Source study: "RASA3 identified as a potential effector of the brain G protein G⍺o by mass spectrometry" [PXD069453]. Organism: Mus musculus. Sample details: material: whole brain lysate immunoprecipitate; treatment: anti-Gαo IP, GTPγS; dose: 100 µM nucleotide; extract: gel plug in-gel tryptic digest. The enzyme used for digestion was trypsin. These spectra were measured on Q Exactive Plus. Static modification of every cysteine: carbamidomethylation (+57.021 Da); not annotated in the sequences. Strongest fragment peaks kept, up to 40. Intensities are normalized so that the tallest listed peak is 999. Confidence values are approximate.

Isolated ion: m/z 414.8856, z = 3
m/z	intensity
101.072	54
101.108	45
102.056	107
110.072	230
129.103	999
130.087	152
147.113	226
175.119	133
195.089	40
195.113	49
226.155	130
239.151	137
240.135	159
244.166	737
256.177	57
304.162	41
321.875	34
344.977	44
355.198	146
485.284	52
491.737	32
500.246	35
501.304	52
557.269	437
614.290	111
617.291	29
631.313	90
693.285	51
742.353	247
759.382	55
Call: VREGDGQKEPK - firm, 99%
Mods: none
Elemental formula: C51H87N17O19
Theoretical neutral mass: 1241.6364 Da
Mass error: -1.2 ppm
Bond coverage: 6 of 10
Source protein: Supervillin (Svil, Q8K4L3)
Taxon: Mus musculus
Neutral mass: 1241.635 Da
Order not shown by the fragments: V1-R2, E3-D5, K8-E9
What each peak is: y1-H2O = 129.103; y2 = 244.166; b5 = 557.269; b7 = 742.353; y1 = 147.113; y1-NH3 = 130.087; y3-H2O = 355.198; b2-NH3 = 239.151; y2-H2O = 226.155; b6 = 614.290; E immonium = 102.056; b2 = 256.177; Q immonium = 101.072; y4 = 501.304; K immonium = 101.108; b9^2+ = 500.246; b9-NH3^2+ = 491.737